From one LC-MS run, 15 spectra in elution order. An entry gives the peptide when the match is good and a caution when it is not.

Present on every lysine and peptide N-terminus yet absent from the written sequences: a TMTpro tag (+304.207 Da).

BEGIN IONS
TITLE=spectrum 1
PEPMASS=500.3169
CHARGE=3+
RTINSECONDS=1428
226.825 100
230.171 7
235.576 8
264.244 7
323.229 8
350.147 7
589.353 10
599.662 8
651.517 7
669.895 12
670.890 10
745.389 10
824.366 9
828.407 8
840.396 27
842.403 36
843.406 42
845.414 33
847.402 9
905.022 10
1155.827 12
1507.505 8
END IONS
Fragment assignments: none made
Suggested sequence: unidentified

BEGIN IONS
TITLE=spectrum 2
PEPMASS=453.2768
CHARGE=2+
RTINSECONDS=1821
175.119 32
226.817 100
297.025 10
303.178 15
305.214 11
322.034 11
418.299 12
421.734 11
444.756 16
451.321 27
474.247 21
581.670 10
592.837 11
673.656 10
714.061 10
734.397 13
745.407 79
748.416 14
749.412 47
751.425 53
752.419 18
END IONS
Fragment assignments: none made
Suggested sequence: none found

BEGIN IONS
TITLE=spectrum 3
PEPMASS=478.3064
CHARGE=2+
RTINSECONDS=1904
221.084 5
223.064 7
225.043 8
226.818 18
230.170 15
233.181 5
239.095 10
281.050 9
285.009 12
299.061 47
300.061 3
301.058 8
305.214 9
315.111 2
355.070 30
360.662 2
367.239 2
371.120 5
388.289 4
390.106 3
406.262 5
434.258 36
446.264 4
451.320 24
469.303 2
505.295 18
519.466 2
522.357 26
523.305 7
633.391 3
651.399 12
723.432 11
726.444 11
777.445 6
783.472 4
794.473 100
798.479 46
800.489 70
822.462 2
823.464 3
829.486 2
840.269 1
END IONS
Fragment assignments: none made
Suggested sequence: no peptide assigned

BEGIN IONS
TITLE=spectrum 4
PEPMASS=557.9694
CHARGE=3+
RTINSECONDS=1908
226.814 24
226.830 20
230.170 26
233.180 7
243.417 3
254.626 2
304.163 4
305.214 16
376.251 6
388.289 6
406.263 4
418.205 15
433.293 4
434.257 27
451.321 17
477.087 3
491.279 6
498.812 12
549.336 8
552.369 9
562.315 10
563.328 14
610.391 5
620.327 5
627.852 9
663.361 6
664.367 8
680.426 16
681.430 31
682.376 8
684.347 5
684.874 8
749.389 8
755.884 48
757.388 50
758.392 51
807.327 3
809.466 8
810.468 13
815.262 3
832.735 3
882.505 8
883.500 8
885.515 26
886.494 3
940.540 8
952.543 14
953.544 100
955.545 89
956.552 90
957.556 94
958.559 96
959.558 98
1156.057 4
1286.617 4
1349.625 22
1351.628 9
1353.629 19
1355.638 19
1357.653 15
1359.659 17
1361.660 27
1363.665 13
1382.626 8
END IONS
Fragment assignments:
y2: 304.163
y3: 418.205
y6: 807.327
y7^2+: 620.327
b2^2+: 433.293
b3^2+: 498.812
b4^2+: 563.328
b5^2+: 627.852
b6^2+: 684.874
b7^2+: 749.389
tag ion: 305.214
Suggested sequence: QKMEENER
Est. probability: 0.85
Lower-ranked matches: something unlisted (0.15)

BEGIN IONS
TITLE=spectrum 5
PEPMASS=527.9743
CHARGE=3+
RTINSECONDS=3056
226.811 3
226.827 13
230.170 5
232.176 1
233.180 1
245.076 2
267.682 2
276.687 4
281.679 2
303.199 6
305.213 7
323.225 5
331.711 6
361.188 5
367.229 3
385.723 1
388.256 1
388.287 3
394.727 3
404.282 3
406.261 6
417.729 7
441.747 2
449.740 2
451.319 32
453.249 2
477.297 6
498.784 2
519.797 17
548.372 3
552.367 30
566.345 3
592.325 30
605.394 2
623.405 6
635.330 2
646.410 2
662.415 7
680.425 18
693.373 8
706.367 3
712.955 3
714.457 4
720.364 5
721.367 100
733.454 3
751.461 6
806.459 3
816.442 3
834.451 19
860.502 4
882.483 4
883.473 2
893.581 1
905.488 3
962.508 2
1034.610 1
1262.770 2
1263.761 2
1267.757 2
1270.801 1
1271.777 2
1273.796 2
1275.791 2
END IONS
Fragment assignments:
y1: 451.319
y2: 548.372
y3: 662.415
y3^2+: 331.711
y4: 733.454
y4^2+: 367.229
b1: 404.282
tag ion: 305.213
Suggested sequence: VSAADTANPK
Est. probability: 0.70
Lower-ranked matches: something unlisted (0.30)

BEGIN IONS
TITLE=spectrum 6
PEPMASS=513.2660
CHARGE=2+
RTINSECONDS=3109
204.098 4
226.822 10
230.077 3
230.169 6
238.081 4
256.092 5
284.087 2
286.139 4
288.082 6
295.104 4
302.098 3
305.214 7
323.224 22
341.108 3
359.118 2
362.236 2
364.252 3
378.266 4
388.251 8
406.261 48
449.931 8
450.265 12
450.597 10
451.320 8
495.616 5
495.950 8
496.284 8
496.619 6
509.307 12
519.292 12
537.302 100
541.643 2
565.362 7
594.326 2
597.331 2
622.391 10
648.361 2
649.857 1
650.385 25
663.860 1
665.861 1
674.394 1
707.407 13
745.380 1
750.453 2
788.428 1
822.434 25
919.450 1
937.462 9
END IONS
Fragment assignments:
y2: 204.098
b1: 406.261
b2: 537.302
b3: 650.385
b4: 707.407
b5: 822.434
y3-NH3: 302.098
y4-NH3: 359.118
b2-H2O: 519.292
b6-NH3: 919.450
a1: 378.266
a2: 509.307
a3: 622.391
internal DN: 230.077
internal LGD: 286.139
tag ion: 305.214
Suggested sequence: TMLGDNA
Est. probability: 0.55
Lower-ranked matches: something unlisted (0.45)

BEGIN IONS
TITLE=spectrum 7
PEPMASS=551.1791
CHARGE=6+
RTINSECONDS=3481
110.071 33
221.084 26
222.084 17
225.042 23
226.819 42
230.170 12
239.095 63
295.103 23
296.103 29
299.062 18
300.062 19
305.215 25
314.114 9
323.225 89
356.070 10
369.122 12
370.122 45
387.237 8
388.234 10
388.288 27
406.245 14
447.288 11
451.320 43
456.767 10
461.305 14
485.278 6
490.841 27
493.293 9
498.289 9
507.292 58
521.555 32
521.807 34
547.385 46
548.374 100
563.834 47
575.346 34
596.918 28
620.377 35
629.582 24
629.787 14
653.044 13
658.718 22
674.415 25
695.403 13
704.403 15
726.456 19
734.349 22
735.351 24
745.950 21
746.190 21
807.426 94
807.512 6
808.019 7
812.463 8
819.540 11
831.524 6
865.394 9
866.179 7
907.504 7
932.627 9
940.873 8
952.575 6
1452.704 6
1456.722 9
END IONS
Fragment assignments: none made
Suggested sequence: unknown

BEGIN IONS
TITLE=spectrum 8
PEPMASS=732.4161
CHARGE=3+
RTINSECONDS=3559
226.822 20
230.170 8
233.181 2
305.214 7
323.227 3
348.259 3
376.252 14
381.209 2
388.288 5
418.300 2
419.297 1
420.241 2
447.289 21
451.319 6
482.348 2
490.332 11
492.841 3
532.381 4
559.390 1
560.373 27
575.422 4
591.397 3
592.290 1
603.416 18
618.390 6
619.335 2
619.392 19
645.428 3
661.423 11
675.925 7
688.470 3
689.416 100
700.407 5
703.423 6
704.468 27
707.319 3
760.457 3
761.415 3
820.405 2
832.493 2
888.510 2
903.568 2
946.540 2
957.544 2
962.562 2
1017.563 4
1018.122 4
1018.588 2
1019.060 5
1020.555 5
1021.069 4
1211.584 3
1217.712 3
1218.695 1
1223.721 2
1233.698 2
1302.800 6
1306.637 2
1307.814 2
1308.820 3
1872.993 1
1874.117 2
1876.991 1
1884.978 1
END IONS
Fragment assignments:
y1: 451.319
y3^2+: 492.841
y10^2+: 888.510
b1: 420.241
b3: 592.290
b4: 707.319
b5: 820.405
b8: 1211.584
tag ion: 305.214
Suggested sequence: DGDDIYLDTKK
Est. probability: 0.65
Lower-ranked matches: something unlisted (0.35)

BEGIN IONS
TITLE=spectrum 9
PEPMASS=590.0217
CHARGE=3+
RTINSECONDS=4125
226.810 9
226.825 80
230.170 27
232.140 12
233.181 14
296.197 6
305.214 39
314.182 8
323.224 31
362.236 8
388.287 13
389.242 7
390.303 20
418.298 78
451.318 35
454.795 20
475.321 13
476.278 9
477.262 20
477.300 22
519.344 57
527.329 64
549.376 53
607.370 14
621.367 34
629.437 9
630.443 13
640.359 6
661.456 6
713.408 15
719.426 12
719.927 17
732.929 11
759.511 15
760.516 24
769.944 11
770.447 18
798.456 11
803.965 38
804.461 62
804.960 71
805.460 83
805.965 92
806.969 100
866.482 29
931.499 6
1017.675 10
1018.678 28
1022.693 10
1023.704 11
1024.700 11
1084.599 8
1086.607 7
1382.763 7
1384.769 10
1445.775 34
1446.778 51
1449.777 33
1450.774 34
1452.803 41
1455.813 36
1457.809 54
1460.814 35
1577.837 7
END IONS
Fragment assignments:
y2: 232.140
y5: 527.329
y6: 713.408
b1: 362.236
b2: 476.278
b3^2+: 454.795
b5^2+: 621.367
b7^2+: 719.426
y3-NH3: 314.182
tag ion: 305.214
b7^2+ 13C: 719.927
Suggested sequence: GNKFWPVVGR
Est. probability: 0.90

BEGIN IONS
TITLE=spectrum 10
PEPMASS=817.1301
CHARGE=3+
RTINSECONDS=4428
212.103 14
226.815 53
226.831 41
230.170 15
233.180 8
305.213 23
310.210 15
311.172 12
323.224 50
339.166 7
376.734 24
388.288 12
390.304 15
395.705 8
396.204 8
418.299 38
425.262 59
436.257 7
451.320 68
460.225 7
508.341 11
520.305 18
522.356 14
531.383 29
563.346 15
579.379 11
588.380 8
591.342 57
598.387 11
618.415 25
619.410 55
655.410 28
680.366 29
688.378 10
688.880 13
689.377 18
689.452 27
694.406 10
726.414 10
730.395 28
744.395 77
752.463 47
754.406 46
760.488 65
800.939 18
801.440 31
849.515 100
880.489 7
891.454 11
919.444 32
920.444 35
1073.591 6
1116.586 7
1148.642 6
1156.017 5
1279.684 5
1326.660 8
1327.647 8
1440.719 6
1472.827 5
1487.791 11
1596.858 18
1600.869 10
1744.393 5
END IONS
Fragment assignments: none made
Suggested sequence: no reliable match

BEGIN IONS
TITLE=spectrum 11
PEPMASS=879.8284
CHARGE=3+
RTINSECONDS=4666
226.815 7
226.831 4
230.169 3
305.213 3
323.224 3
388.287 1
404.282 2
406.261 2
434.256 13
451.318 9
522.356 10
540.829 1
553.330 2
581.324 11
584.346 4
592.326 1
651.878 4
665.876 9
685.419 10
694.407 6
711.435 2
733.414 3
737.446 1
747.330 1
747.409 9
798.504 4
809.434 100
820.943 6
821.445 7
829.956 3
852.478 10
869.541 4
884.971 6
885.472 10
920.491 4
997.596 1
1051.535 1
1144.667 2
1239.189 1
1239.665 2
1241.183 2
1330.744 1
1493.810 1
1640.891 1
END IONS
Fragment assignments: none made
Suggested sequence: none found

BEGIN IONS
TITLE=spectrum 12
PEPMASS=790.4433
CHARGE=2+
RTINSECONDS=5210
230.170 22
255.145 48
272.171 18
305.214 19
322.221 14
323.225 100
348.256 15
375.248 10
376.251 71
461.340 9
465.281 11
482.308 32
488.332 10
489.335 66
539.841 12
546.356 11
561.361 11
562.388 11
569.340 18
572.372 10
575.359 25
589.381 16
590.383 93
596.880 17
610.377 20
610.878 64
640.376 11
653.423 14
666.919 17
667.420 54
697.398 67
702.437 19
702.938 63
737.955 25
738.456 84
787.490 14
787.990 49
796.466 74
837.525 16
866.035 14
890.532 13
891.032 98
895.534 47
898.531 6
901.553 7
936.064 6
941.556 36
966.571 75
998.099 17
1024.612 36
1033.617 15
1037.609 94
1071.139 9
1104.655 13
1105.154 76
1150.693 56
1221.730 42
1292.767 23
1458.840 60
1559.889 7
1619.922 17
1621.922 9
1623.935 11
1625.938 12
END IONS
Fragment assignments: none made
Suggested sequence: none found

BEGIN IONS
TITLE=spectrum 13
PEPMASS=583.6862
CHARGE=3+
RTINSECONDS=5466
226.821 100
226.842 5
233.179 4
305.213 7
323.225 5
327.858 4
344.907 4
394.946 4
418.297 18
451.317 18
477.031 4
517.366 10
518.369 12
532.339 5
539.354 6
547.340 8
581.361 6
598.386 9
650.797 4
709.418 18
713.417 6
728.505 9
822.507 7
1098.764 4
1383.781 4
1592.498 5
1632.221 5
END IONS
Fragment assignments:
y1: 451.317
y2: 598.386
y3: 713.417
b1: 418.297
b2: 581.361
b3: 709.418
b4: 822.507
tag ion: 305.213
Suggested sequence: IYQILTDFK
Est. probability: 0.98

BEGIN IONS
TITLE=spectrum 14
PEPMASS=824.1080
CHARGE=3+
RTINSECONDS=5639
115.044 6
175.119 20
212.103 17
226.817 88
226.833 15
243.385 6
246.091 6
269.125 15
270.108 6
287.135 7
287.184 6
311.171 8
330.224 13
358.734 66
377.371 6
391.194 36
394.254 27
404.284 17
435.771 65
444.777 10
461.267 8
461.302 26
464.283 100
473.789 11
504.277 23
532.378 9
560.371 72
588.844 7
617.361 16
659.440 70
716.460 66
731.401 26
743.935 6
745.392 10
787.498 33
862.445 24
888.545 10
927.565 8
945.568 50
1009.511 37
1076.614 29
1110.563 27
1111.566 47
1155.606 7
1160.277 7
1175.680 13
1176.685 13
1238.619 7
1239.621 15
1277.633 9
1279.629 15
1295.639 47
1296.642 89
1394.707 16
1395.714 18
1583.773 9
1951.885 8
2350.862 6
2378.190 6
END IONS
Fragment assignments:
y1: 175.119
y3: 391.194
y4: 504.277
y5: 617.361
y6: 731.401
y7: 862.445
y8: 1009.511
y9: 1110.563
y10: 1238.619
y11: 1295.639
y12: 1394.707
b1: 404.284
b2: 461.302
b3: 560.371
b4: 659.440
b5: 716.460
b6: 787.498
b7: 888.545
b8: 945.568
b9: 1076.614
b10: 1175.680
y2-NH3: 287.135
y11-H2O: 1277.633
b8-H2O: 927.565
a3: 532.378
internal MN: 246.091
b10 13C: 1176.685
y12 13C: 1395.714
Suggested sequence: VGVVGATGMVGQTFMNILSER
Est. probability: 0.99

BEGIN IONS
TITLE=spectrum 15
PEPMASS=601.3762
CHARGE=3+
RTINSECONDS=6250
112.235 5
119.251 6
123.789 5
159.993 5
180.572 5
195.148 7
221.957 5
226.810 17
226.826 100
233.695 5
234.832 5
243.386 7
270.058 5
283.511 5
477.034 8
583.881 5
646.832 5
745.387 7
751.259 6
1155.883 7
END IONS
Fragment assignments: none made
Suggested sequence: no peptide assigned

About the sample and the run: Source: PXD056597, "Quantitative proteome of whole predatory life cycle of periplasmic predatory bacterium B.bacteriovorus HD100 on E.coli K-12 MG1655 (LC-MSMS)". Sample: Bdellovibrio bacteriovorus HD100. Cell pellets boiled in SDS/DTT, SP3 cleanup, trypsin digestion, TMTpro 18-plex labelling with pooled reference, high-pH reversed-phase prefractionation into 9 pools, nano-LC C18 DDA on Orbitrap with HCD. Experimental condition: strain: HD100 and K-12 MG1655; material: cell pellet; genotype: wild type; medium: Ca/HEPES buffer. Digested with trypsin. Data acquired on Orbitrap Fusion Lumos.